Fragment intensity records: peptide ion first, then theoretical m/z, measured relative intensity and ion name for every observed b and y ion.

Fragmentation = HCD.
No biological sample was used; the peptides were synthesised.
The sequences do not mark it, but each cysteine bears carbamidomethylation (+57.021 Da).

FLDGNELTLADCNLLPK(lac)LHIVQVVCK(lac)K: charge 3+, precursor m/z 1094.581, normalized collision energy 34
147.113 24 y1
261.160 62 b2
347.229 100 y2
376.187 32 b3
547.251 19 b5
676.294 62 b6
789.378 23 b7
1045.607 28 y8
1104.598 36 y17++
1225.143 40 b21++
1303.724 29 y21++

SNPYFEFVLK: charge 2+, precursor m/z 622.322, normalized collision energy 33
147.113 28 y1
202.082 69 b2
260.197 33 y2
299.135 6 b3
359.265 15 y3
462.198 1 b4
506.334 27 y4
521.784 55 y8++
635.376 24 y5
782.445 100 y6
945.508 72 y7
1042.561 64 y8

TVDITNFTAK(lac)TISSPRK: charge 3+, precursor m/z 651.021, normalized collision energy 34
147.113 7 y1
201.123 26 b2
316.150 40 b3
429.234 23 b4
644.325 8 b6
788.462 100 y7
892.441 11 b8
1264.642 97 b11
1377.726 20 b12

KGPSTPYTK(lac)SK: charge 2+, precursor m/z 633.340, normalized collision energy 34
147.113 15 y1
186.124 9 b2
234.145 35 y2
398.216 5 y6++
434.261 16 y3
448.740 2 y7++
471.256 9 b5
535.309 17 y4
540.782 27 y9++
569.293 4 y10++
698.372 8 y5
731.372 3 b7
795.425 100 y6
832.420 9 b8
896.472 25 y7
983.504 19 y8
1032.536 18 b9
1080.557 28 y9
1119.568 14 b10
1137.579 68 y10

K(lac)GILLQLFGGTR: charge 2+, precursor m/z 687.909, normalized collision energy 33
175.119 12 y1
258.145 45 b2
333.188 3 y3
371.229 100 b3
390.210 15 y4
484.313 15 b4
537.278 23 y5
597.397 3 b5
650.362 28 y6
778.421 53 y7
891.505 68 y8
1004.589 59 y9
1117.673 15 y10
1174.694 21 y11